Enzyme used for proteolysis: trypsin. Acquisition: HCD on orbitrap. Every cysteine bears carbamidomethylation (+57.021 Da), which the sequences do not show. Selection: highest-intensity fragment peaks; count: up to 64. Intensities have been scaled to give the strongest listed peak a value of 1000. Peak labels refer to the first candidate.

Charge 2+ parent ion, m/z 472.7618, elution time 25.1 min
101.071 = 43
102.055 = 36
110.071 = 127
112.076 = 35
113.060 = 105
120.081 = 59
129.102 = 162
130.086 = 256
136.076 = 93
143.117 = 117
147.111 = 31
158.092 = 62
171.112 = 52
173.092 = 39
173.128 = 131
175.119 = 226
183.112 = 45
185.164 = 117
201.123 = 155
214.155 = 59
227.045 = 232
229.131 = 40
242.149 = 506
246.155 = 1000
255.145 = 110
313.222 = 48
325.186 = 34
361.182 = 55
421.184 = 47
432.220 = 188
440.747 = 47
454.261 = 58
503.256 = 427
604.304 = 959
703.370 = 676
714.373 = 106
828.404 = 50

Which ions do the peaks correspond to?
y1 +R: 175.119
y2 +A: 246.155
y3 +D: 361.182
y4 +A: 432.220
y5 +A: 503.256
y6 +T: 604.304
y7 +V: 703.370
b3 +AGI: 242.149
y1-NH3: 158.092
y2-NH3: 229.131
a2: 101.071
a3: 214.155
internal GI-CO: 143.117
internal GI: 171.112
internal TA: 173.092
internal VT-CO: 173.128
internal VT-H2O: 183.112
internal VT: 201.123

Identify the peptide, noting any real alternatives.
AGIVTAADAR [99%]

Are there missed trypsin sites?
Count: 0.

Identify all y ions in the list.
y1, y2, y3, y4, y5, y6 and y7.